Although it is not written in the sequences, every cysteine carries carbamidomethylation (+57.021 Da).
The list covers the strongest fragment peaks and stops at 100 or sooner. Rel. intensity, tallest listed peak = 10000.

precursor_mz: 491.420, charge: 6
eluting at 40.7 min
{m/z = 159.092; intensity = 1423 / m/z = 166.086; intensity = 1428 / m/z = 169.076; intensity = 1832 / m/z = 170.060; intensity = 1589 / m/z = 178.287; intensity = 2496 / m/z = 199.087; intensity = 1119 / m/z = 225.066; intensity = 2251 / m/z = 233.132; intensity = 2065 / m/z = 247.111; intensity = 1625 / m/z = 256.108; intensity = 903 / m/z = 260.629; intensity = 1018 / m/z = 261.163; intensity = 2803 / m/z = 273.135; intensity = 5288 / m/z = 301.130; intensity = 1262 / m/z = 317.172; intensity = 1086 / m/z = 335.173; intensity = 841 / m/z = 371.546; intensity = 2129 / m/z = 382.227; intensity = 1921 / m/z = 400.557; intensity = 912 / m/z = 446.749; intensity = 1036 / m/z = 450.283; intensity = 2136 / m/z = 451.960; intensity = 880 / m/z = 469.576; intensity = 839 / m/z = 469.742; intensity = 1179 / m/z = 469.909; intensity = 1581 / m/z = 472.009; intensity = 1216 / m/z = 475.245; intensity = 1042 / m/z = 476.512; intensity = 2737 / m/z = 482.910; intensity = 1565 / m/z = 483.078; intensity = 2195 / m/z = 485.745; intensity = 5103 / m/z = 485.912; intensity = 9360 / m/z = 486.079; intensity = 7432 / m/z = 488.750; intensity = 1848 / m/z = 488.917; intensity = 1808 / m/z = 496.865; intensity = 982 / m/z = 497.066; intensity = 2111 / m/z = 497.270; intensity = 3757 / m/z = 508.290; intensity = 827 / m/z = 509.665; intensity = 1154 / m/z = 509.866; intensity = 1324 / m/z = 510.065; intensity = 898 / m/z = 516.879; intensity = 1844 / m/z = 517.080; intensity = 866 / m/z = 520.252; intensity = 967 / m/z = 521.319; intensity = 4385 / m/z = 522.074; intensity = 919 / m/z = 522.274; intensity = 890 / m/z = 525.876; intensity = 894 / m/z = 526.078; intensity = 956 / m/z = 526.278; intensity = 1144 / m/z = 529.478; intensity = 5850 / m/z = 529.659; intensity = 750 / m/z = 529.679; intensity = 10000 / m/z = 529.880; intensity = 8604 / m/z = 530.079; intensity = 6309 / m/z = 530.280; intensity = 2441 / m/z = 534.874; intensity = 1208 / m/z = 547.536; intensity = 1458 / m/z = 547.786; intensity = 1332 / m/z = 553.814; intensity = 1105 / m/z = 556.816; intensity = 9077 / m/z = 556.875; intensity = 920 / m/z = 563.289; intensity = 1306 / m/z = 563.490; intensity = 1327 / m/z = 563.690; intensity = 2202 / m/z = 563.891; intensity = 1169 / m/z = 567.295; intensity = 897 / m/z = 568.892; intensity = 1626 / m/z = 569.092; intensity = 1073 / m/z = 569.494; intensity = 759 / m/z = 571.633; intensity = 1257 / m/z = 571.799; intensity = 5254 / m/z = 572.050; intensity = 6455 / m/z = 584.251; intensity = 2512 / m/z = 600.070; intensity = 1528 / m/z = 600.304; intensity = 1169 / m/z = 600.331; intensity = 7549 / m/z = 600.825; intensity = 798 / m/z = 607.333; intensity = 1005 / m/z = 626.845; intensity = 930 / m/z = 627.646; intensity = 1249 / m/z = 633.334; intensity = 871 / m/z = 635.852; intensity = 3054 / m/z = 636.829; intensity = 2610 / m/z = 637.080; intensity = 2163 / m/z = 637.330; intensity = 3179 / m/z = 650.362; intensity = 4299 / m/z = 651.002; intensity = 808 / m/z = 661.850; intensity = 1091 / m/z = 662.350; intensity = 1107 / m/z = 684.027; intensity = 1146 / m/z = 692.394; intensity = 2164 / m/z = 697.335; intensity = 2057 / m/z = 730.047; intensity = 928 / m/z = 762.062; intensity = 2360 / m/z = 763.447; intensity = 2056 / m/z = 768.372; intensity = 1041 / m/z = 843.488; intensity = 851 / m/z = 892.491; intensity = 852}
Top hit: NWVM[Oxidation]IPHVTHFDKTDITELEAFRK (high)
PTMs: oxidation on M4; Chemical formula: C134H203N35O38S; Bond coverage: 13 of 23; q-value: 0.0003; Protein: Dihydrolipoyllysine-residue acetyltransferase component of pyruvate dehydrogenase complex (aceF, P06959); Protein positions: 419-442; Organism: Escherichia coli; Precursor neutral mass: 2942.476 Da; Stretches of unproven order: N1-W2, V3-I5, P6-H7, T9-H10, F11-K13, T14-D15, F22-K24
Annotated peaks:
159.092 → immonium W
261.163 → y4^2+
273.135 → a2
301.130 → b2
317.172 → y5-NH3^2+
382.227 → y6^2+
446.749 → y7^2+
450.283 → y3
497.270 → y8^2+
521.319 → y4
553.814 → y9^2+
571.633 → y14^3+
633.334 → y5-NH3
650.362 → y5
651.002 → y16^3+
661.850 → y11^2+
662.350 → y11^2+ isotope
684.027 → y17^3+
762.062 → y19^3+
763.447 → y6
892.491 → y7

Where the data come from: Species: Escherichia coli. The study develops and validates false-discovery-rate estimation for protein-protein interactions identified by crosslinking mass spectrometry in E. coli. In this dataset, complexes affinity-purified from E. coli K12 strains with endogenously SPA-tagged RpoB, NusG or YacL were crosslinked with the photoactivatable crosslinker sulfo-SDA. Crosslinked peptides were separated by size exclusion and acquired per fraction in duplicate injections to map the binding site of YacL on RNA polymerase. Sample details: run type: fraction series; strain: K12; material: affinity pull-down eluate from cell lysate; genotype: SPA-tagged yacL; treatment: anti-FLAG pull-down, bait YacL; extract: sulfo-SDA crosslinked tryptic peptides, peptide size exclusion fraction; fraction: SEC fraction 07. Proteolytic enzyme: trypsin. Which instrument? Orbitrap Fusion Lumos.